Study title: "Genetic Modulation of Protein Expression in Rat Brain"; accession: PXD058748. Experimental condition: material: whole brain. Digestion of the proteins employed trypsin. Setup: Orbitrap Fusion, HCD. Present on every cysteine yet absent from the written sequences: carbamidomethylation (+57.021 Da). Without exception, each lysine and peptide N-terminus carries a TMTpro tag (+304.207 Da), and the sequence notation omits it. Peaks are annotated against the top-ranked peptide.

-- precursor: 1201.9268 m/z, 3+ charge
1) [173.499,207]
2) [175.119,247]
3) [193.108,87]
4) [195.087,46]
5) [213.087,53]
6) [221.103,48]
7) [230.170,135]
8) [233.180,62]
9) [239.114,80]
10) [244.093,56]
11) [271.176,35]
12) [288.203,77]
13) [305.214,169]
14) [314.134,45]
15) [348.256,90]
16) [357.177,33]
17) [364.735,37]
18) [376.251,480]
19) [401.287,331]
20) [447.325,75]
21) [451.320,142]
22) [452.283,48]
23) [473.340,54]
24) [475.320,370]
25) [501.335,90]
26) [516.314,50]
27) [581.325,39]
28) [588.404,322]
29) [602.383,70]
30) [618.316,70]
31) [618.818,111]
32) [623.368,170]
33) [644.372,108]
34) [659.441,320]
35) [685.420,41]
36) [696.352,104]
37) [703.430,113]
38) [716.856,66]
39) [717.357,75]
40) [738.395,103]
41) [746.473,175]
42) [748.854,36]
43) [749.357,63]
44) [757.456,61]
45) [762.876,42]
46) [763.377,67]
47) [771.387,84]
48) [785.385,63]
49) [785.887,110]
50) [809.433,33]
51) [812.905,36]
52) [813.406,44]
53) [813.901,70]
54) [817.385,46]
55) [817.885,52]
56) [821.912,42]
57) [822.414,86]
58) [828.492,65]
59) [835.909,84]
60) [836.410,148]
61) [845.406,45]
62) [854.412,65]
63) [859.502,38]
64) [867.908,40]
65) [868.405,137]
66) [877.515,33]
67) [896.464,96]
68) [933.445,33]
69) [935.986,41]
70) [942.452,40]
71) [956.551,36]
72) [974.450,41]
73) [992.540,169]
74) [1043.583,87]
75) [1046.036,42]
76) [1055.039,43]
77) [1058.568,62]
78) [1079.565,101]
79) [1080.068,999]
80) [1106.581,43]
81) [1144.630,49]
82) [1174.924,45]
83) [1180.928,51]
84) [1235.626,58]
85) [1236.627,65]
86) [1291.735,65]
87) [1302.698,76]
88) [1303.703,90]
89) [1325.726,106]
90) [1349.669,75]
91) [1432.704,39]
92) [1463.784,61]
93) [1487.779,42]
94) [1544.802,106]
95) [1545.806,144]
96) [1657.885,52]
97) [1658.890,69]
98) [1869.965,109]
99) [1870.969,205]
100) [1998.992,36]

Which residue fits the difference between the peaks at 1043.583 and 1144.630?
Here the gap is 101.047, a match for threonine (T) with its residue mass of 101.048.

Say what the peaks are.
y1	175.119
y2	288.203
y3	401.287
y4	516.314
y5	644.372
y6	757.456
y7	828.492
y8	956.551
y9	1043.583
y10	1144.630
y12	1302.698
y14	1487.779
y15	1544.802
y16	1657.885
y18	1869.965
b1	376.251
b2	475.320
b3	588.404
b4	659.441
b5	746.473
b6	877.515
b7	992.540
b8	1106.581
b9	1235.626
b10	1349.669
b12(2+)	817.385
b13(2+)	867.908
y2-NH3	271.176
b6-H2O	859.502
b11-CH4SO	1432.704
a1	348.256
a2	447.325
internal TPD	314.134
internal IQD	357.177
intact tag	305.214
b12(2+) 13C	817.885
b9 13C	1236.627
y12 13C	1303.703
y15 13C	1545.806
y16 13C	1658.890
y18 13C	1870.969

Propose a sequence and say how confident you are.
- AVLASMDNENM[Oxidation]HTPDIGGQGTTSQAIQDIIR (near certain, 99%)

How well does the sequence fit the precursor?
We calculate m/z 1201.9283, so the error is -1.2 ppm.

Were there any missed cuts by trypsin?
It has none.

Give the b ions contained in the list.
b1, b2, b3, b4, b5, b6, b7, b8, b9, b10, b12 and b13.